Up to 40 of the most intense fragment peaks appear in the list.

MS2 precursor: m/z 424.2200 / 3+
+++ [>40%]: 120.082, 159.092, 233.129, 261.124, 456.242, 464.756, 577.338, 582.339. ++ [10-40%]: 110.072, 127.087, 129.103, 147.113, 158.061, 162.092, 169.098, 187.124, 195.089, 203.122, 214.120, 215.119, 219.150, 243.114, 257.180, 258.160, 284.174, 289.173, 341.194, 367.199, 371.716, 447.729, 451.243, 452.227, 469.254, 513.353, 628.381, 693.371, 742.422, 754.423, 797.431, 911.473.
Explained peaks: {"120.08": "imm. F", "233.13": "a(2)", "456.24": "y(8)^2+", "261.12": "b(2)", "582.34": "y(5)", "797.43": "y(7)", "469.25": "y(4)", "341.19": "y(3)", "452.23": "y(4)-17", "911.47": "y(8)", "451.24": "y(4)-18", "284.17": "y(2)", "129.10": "y(1)-18", "195.09": "int. GH", "214.12": "int. VN", "243.11": "b(2)-18", "110.07": "imm. H", "693.37": "y(6)-17", "447.73": "y(8)-17^2+", "147.11": "y(1)"}
Best candidate: [Acetyl]-AFVNSQIQGHK
Posterior probability: 0.90
PTMs: acetylation on the N-terminus
Source protein: Sorting nexin-8 (SNX8, Q9Y5X2)
Location: 417-427
Protein's organism: Homo sapiens
Neutral mass: 1269.638 Da

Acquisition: Species: Homo sapiens. The peptides result from digestion with trypsin. Fragment ions were generated by HCD.